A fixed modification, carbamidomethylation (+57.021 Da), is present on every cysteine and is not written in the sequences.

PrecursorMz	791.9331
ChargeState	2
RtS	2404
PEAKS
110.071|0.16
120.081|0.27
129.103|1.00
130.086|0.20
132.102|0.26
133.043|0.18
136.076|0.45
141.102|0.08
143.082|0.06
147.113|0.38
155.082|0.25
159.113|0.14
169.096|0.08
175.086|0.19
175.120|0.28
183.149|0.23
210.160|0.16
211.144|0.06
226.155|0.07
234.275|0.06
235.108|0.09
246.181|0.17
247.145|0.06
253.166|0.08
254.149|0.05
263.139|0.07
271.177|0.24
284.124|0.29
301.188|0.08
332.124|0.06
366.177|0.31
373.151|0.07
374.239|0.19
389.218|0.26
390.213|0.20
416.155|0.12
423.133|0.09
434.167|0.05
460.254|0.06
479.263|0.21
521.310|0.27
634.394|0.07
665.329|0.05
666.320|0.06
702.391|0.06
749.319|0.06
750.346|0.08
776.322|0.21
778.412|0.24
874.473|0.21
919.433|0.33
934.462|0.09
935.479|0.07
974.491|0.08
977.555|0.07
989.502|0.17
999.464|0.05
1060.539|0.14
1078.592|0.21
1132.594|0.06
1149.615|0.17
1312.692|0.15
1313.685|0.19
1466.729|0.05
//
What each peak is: {"Imm-F": 120.08, "y_1-18": 129.10, "y_1-17": 130.09, "Imm-Y": 136.08, "y_1": 147.11, "y_2": 246.18, "b_2-18": 253.17, "b_2-17": 254.15, "b_2": 271.18, "y_4": 374.24, "QIF internal": 389.22, "y_5": 521.31, "y_6": 634.39, "y_9": 977.56, "y_10": 1078.59, "y_11-17": 1132.59, "y_11": 1149.62, "y_12": 1312.69, "y_12 iso1": 1313.69}
First choice: [Carbamyl]-KVYATSQQIFGAVK
Probability correct: 99%
Molecular formula: C72H115N19O21
Calculated mass: 1581.8515 Da
Precursor error: +0.1 ppm
Matched intensity: 43%
Bond coverage: 9 of 13
Protein match: MICOS complex subunit MIC27 (APOOL, Q6UXV4)
Location: 167-180
Order not fixed by the main ion series: K1-V2, S6-Q8, G11-A12

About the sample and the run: The sample was taken from Homo sapiens. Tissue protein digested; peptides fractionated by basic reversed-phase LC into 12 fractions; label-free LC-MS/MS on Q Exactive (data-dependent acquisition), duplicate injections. Conditions of this sample: material: lung tissue; clinical group: lung squamous cell carcinoma tumor; method: label-free LC-MS/MS, Q Exactive, basic reversed-phase fractionation; fraction: bRPLC fraction 01. For digestion, trypsin was used. The fragmentation method was HCD.